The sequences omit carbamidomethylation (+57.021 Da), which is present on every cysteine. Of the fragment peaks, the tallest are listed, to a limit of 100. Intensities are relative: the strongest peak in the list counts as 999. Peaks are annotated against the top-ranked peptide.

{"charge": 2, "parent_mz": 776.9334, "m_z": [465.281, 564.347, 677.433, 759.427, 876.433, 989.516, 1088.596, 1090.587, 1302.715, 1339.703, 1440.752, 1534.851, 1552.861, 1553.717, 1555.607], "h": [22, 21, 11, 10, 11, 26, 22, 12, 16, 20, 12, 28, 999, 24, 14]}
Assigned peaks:
876.433	y7
989.516	y8 +L
1088.596	y9 +V
1302.715	y10 +K(hib)
465.281	b3 +LHK(hib)
564.347	b4 +V
677.433	b5 +L
1552.861	p
Peptide: LHK(hib)VLMDLQNQK - 0.40
Neutral mass: 1551.852 Da

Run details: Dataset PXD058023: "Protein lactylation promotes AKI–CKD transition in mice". The sample was taken from Mus musculus. The sample: material: kidney. Proteolytic enzyme: trypsin. The instrument was timsTOF Pro. Note that fragments of known charge are reported as if singly charged.